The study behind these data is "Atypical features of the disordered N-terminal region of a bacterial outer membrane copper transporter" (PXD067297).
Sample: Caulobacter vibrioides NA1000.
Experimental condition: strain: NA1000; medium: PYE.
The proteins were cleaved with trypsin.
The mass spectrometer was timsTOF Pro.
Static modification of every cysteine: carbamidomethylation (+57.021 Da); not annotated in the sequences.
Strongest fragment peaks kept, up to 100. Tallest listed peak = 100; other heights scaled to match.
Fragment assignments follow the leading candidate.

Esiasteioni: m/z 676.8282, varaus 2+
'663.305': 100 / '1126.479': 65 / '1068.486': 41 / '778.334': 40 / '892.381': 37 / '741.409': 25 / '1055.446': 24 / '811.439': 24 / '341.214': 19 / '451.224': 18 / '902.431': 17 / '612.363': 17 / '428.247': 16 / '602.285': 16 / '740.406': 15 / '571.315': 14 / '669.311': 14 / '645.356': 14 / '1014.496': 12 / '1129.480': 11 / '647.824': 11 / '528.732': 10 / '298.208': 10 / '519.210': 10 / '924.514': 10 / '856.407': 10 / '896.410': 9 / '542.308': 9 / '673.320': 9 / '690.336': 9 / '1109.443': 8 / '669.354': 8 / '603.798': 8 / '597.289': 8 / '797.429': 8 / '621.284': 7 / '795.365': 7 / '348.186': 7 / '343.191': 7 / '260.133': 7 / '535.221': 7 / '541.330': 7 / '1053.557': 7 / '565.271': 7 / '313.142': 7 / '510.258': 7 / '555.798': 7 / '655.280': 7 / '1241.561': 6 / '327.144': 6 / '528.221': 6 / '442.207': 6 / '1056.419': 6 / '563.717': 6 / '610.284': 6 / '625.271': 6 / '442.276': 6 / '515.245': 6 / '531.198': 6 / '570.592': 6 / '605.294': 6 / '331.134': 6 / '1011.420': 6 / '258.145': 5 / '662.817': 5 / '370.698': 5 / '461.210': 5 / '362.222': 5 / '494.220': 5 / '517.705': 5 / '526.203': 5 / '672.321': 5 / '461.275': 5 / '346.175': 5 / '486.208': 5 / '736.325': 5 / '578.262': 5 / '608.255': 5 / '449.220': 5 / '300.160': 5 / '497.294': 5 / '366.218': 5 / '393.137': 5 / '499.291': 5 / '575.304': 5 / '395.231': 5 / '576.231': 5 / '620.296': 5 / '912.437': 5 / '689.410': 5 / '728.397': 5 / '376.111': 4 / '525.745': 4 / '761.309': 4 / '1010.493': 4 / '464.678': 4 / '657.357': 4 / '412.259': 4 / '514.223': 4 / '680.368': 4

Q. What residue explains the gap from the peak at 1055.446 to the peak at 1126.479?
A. A difference of 71.033 is observed; it matches alanine (A), residue mass 71.037.

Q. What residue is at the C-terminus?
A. The residue is arginine (R).

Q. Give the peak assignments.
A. 451.22 is y3 +FER; 663.31 is y5 +PD; 778.33 is y6 +D; 892.38 is y7 +N; 1055.45 is y8 +Y; 528.22 is y8++; 1126.48 is y9 +A; 620.30 is y10++ +L; 298.21 is b3 +LLA; 461.28 is b4 +Y; 690.34 is b6 +ND; 902.43 is b8 +PD; 761.31 is y6-NH3; 519.21 is y8-H2O++; 1109.44 is y9-NH3; 673.32 is b6-NH3; 393.14 is YND internal

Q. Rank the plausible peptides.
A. LLAYNDPDFER [99%]

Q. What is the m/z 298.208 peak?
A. Peak m/z 298.208 -> b3: the first 3 residues (LLA), charge 1+.

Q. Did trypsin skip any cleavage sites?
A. No site was missed.

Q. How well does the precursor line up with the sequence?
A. The error is +0.8 ppm, given a calculated m/z of 676.8277.